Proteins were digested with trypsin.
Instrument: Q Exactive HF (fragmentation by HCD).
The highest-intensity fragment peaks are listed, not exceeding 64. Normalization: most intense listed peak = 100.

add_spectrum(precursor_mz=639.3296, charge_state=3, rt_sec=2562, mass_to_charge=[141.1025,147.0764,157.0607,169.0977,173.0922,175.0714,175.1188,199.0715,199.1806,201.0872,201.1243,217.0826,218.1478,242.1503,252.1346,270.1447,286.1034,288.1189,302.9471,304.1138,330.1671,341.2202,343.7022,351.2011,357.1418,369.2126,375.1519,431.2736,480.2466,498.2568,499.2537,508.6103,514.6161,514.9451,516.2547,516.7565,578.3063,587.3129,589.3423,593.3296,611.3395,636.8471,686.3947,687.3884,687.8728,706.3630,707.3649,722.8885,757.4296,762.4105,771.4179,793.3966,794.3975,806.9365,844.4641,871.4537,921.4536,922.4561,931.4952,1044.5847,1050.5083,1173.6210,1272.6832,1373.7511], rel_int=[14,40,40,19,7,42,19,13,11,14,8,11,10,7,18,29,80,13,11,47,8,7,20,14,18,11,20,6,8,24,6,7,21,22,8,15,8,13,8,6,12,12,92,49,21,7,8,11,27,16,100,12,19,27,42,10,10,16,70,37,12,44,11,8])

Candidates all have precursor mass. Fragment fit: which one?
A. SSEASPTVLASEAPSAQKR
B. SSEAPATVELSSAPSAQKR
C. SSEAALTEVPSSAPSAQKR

Chosen: B (SSEAPATVELSSAPSAQKR). Per candidate, the matched b and y ions number 12 for A, 21 for B and 14 for C.

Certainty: 99%
Peak identities: 175.1188 y1, 431.2736 y3, 589.3423 y5, 686.3947 y6, 343.7022 y6(2+), 757.4296 y7, 844.4641 y8, 931.4952 y9, 1044.5847 y10, 1173.6210 y11, 587.3129 y11(2+), 1272.6832 y12, 636.8471 y12(2+), 1373.7511 y13, 722.8885 y14(2+), 771.4179 y15(2+), 806.9365 y16(2+), 871.4537 y17(2+), 175.0714 b2, 304.1138 b3, 375.1519 b4, 578.3063 y11-H2O(2+), 762.4105 y15-H2O(2+), 157.0607 b2-H2O, 286.1034 b3-H2O, 357.1418 b4-H2O, 147.0764 a2, 141.1025 int(AP-CO), 169.0977 int(AP), 173.0922 int(AT), 199.0715 int(SE-H2O), 201.0872 int(EA), 201.1243 int(TV), 217.0826 int(SE), 252.1346 int(PAT-H2O), 270.1447 int(PAT), 288.1189 int(SEA), 330.1671 int(TVE), 369.2126 int(PATV), 498.2568 int(PATVE), 611.3395 int(PATVEL)